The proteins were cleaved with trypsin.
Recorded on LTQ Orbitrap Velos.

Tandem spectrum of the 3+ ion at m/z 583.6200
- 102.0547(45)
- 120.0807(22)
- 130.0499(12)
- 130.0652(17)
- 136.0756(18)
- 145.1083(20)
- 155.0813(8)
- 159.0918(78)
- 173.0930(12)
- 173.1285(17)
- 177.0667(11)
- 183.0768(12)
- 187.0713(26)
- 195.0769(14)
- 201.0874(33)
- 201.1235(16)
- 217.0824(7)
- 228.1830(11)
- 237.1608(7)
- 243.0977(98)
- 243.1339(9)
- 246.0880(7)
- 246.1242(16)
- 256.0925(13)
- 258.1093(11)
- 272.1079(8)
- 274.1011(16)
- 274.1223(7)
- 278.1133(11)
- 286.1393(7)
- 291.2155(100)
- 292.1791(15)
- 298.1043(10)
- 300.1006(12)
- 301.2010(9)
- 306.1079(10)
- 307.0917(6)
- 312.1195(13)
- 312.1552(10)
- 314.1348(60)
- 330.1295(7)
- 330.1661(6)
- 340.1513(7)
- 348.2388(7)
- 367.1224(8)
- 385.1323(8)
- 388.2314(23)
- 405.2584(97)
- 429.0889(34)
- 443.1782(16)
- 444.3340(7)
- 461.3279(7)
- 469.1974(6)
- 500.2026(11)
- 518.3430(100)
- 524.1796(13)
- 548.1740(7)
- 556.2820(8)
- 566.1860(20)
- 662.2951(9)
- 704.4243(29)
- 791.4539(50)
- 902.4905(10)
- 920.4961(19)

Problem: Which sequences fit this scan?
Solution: (ac)-AEAEGESLESWLNK(itraq4)
Confidence: very high
Competing matches: nothing close

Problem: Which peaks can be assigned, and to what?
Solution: 291.22 is y1 +K(itraq4) | 405.26 is y2 +N | 518.34 is y3 +L | 704.42 is y4 +W | 791.45 is y5 +S | 920.50 is y6 +E | 243.10 is b2 +(ac)-AE | 314.13 is b3 +A | 443.18 is b4 +E | 500.20 is b5 +G | 388.23 is y2-NH3 | 902.49 is y6-H2O | 286.14 is a3 | 173.09 is internal-EA-CO | 173.13 is internal-SL-CO | 183.08 is internal-EA-H2O | 187.07 is internal-EG | 201.09 is internal-EA | 201.12 is internal-SL | 217.08 is internal-ES | 243.13 is internal-LE | 258.11 is internal-AEG | 312.12 is internal-EAE-H2O | 312.16 is internal-ESL-H2O | 330.13 is internal-EAE | 330.17 is internal-ESL | 102.05 is imm. E | 159.09 is imm. W | 145.11 is tag ion